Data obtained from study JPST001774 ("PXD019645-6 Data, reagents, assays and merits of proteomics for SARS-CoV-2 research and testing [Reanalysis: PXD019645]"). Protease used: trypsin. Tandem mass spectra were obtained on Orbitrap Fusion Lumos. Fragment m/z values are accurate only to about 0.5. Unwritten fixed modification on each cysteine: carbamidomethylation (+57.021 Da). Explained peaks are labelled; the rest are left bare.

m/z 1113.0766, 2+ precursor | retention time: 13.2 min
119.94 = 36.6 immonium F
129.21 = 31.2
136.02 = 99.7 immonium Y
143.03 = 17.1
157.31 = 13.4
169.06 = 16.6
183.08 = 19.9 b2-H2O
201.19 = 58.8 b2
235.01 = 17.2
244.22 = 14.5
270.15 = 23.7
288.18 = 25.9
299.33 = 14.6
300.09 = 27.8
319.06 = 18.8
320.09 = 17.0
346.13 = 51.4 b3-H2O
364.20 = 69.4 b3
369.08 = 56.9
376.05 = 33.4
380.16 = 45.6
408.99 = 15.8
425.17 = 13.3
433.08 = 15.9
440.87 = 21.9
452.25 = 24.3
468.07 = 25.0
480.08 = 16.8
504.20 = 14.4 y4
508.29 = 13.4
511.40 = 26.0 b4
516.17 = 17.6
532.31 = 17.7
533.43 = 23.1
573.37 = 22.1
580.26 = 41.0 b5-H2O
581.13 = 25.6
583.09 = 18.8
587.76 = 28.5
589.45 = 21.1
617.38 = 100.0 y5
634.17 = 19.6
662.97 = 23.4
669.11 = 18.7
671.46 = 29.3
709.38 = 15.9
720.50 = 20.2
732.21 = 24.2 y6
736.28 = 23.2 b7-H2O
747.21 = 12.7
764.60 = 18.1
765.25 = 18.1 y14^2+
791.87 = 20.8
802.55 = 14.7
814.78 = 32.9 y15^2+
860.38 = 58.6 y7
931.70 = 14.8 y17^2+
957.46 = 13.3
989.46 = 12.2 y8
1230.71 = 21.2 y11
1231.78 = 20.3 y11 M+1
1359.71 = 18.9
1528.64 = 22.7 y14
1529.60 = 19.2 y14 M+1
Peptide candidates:
1. EAYFSVGLQGIAEKDIETVR 0.99
PTMs: none | Precursor mass error: +0.5 ppm | Share of listed intensity explained: 46% | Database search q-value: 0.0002 | Precursor neutral mass: 2224.139 Da